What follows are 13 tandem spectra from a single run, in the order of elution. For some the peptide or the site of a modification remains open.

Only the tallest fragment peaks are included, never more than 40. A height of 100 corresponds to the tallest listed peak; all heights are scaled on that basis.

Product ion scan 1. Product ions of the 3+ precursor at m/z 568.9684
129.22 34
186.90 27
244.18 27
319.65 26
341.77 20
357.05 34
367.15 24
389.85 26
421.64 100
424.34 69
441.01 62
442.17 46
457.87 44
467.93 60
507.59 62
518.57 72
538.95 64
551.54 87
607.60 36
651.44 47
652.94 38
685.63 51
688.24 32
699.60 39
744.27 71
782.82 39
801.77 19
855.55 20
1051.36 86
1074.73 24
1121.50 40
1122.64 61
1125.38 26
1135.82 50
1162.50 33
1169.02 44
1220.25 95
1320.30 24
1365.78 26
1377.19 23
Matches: unknown

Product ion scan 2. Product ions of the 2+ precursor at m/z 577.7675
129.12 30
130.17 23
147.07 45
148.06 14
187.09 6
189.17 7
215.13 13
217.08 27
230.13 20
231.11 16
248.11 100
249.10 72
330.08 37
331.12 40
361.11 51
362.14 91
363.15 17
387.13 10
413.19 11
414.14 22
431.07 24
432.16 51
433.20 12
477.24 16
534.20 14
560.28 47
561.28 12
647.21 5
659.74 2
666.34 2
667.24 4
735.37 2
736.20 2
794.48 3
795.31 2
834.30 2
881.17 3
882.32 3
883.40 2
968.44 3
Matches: no peptide assigned

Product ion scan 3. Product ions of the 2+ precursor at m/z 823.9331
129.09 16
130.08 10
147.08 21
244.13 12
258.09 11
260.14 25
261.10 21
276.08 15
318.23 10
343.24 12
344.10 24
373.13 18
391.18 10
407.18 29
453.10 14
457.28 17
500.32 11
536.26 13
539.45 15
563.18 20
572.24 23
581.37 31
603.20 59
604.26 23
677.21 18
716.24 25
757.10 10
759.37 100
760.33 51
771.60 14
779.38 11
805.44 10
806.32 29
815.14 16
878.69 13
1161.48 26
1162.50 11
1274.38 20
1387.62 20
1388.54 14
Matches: unassigned

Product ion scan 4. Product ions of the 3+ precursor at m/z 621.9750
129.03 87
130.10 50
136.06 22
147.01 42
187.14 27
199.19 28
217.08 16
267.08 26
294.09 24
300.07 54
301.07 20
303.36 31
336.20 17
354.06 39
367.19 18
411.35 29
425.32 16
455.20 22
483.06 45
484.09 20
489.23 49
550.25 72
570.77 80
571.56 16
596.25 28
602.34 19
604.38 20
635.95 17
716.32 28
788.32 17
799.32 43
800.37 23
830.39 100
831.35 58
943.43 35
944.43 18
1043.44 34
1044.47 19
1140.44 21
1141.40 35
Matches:
1. SEHELKPPFSTWMFK 99%
Explained intensity: 48%
Stretches of unproven order: S1-E2, P8-F9, S10-W12
Peak identities:
* 129.03 = y1-H2O
* 147.01 = y1
* 217.08 = b2
* 294.09 = y2
* 354.06 = b3
* 411.35 = b7^2+
* 425.32 = y3
* 455.20 = a4 or y11-H2O^3+
* 483.06 = b4
* 484.09 = b4 isotope
* 550.25 = y13^3+
* 570.77 = y9^2+
* 596.25 = b5
* 799.32 = y6
* 800.37 = y6 isotope
* 1043.44 = y8
* 1044.47 = y8 isotope
* 1140.44 = y9

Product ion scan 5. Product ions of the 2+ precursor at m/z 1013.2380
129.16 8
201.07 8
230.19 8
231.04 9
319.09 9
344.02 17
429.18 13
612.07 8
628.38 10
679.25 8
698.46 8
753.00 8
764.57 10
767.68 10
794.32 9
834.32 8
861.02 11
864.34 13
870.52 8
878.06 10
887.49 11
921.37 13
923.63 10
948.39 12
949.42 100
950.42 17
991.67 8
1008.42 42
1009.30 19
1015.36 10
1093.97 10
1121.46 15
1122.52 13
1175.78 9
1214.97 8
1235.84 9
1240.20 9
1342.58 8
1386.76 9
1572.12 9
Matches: unidentified

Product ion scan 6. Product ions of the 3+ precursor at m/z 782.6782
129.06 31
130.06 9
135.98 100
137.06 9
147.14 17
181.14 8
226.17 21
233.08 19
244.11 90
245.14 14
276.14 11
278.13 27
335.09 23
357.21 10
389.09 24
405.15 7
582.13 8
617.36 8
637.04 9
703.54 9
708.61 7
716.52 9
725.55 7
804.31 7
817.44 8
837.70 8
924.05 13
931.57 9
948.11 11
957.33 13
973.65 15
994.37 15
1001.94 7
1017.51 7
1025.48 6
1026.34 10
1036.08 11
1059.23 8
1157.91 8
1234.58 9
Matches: no reliable match

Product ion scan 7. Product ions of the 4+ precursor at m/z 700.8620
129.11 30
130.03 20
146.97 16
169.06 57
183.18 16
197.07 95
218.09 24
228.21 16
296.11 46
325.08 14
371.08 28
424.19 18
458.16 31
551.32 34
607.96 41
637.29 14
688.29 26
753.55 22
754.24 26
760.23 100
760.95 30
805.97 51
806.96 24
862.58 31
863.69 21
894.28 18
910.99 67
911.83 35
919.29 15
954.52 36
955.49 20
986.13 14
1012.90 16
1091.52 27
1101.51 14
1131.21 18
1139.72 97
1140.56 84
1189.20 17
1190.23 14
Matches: unassigned

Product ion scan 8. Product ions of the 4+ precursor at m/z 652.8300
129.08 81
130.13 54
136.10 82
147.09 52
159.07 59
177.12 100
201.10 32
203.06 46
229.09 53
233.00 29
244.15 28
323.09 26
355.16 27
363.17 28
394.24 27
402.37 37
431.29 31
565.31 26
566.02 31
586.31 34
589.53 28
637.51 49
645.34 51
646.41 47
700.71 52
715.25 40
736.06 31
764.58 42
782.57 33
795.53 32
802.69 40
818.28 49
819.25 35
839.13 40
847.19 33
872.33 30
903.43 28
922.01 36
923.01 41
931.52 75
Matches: not identified

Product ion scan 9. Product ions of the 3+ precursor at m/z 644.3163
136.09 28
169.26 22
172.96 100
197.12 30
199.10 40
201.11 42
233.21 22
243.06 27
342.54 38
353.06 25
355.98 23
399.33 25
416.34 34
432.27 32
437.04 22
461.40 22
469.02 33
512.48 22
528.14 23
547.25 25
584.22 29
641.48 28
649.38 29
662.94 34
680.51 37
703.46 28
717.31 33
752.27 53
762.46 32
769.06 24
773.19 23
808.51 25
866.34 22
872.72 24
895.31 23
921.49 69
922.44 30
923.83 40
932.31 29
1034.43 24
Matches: unknown

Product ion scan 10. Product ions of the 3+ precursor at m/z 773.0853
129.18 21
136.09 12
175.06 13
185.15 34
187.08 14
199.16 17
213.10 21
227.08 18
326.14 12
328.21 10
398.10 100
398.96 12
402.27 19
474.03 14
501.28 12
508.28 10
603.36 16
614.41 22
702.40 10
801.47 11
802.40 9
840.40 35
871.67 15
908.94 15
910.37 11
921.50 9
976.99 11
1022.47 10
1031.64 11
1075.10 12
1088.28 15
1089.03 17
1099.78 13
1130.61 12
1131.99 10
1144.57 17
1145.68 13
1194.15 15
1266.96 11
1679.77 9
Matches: unidentified

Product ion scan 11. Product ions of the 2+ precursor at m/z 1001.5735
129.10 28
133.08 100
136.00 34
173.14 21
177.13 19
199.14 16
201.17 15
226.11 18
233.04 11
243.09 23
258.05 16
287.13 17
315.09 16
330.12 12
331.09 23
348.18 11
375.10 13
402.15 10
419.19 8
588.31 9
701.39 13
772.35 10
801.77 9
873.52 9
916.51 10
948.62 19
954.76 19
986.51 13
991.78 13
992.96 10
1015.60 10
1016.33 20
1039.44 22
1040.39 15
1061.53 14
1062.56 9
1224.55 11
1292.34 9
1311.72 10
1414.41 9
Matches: unknown

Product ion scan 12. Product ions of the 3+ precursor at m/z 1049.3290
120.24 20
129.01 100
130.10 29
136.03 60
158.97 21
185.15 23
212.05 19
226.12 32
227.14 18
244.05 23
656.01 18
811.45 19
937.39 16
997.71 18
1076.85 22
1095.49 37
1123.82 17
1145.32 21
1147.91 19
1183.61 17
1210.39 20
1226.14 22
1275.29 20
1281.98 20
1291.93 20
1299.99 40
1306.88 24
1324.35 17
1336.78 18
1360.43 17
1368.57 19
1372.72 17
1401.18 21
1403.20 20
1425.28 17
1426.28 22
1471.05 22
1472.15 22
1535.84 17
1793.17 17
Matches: no confident match

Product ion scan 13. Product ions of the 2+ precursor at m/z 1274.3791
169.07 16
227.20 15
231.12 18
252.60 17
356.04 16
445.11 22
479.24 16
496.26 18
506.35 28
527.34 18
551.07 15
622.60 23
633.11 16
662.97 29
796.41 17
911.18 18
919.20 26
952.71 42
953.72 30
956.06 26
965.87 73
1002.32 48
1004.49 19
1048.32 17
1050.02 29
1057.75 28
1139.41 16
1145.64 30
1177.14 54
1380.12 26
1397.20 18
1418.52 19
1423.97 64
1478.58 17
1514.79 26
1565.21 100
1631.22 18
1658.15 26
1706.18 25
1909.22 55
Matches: no confident match

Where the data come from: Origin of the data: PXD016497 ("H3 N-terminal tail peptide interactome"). Sampled organism(s): Xenopus laevis. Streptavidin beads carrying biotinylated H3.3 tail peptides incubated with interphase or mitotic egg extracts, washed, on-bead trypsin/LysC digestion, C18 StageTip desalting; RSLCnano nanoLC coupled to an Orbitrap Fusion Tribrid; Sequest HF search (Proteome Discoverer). Conditions of this sample: material: egg extract; extract: biotinylated H3.3 N-terminal tail peptide pull-down, streptavidin beads. Peptides were generated by digestion with trypsin. Fragmentation: HCD. Expect fragment mass errors of up to 0.5 m/z.